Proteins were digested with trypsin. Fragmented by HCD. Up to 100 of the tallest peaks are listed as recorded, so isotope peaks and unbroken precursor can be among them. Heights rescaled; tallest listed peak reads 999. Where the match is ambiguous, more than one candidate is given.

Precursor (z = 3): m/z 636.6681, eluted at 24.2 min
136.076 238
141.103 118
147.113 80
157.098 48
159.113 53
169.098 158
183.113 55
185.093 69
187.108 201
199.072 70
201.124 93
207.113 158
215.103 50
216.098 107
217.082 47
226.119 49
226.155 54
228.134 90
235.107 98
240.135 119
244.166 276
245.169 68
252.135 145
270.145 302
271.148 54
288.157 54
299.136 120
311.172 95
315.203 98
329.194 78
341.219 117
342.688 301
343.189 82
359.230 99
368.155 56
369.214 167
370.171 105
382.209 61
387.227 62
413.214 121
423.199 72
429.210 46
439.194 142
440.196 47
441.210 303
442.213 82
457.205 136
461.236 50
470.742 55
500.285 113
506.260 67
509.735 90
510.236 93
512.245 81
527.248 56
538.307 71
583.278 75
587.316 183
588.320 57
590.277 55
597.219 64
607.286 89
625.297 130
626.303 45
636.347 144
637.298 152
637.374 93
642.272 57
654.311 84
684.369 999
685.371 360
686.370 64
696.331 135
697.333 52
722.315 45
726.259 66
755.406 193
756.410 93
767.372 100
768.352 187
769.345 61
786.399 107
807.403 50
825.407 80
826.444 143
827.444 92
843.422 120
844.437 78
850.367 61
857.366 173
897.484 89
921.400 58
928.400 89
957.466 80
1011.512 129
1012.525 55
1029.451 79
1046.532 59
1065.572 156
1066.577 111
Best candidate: LSSVPSGGSAPAAAAPSGGAAPK
Conf.: high
Modified residues: none
Error: +4.0 ppm
Explained intensity: 53%
Backbone bonds with an ion: 13 of 22
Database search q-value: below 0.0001
Precursor neutral mass: 1906.982 Da
Residues the ladder does not order: L1-S2, P5-A10, P11-A12, G18-A20
Assignments:
m/z 684.369: y8
m/z 685.371: y8 M+1
m/z 441.210: int PSGGAA
m/z 270.145: b3-H2O
m/z 342.688: y8++
m/z 244.166: y2
m/z 755.406: y9
m/z 587.316: y7
m/z 369.214: b4-H2O
m/z 1065.572: y13
m/z 826.444: y10
m/z 457.205: int PSGGSA
m/z 1011.512: b12
m/z 299.136: int PSGG
m/z 843.422: b10
m/z 240.135: int APA
m/z 500.285: y6
m/z 1066.577: y13 M+1
m/z 216.098: int GSA
m/z 370.171: int PSGGA
m/z 359.230: a4
m/z 315.203: y3
m/z 311.172: int APAA
m/z 201.124: b2
m/z 756.410: y9 M+1
m/z 827.444: y10 M+1
m/z 897.484: y11
m/z 343.189: y8++ M+1
m/z 442.213: int PSGGAA M+1
m/z 147.113: y1
m/z 825.407: b10-H2O
m/z 245.169: y2 M+1
m/z 686.370: y8 M+2
m/z 387.227: b4
m/z 382.209: int PAAAA
m/z 588.320: y7 M+1
m/z 183.113: b2-H2O
m/z 226.155: y2-H2O
m/z 271.148: b3-H2O M+1
m/z 288.157: b3
Likely co-fragmented peptide: YAGSASESETASQDHEEL (3+, m/z 637.60): b2 235.107, y4 527.248, y5 642.272, y7 857.366, y8 928.400, y9 1029.451